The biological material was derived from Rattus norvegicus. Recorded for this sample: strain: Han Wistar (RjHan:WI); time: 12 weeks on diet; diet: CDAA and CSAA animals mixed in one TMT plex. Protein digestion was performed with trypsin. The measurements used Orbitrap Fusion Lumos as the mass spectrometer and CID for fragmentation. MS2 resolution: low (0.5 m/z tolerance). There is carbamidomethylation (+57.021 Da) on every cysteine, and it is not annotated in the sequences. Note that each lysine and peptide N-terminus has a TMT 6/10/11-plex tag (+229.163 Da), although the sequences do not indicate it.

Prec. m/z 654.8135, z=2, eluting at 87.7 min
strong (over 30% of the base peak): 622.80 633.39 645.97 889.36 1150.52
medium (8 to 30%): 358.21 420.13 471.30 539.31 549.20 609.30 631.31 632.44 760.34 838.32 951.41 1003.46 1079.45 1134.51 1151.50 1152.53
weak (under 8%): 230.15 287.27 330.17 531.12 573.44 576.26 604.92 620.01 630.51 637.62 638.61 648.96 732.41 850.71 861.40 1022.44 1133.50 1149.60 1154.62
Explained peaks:
- 645.97: parent-H2O²⁺
- 889.36: b6
- 760.34: b5
- 549.20: y4
- 420.13: y3
- 1003.46: b7
- 471.30: b3
- 631.31: b4
- 1134.51: b8
- 951.41: y7
- 358.21: b2
- 838.32: y6
- 531.12: y4-H2O
- 861.40: a6
- 732.41: a5
- 330.17: a2
- 287.27: b1
- 1022.44: y8
Rank 1: GALCEENMR (near certain)
Modified residues: only the fixed ones
Error: -3.1 ppm
Share of listed intensity explained: 45%
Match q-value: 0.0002
Measured neutral mass: 1307.612 Da
Cleavage: one end was not made by the enzyme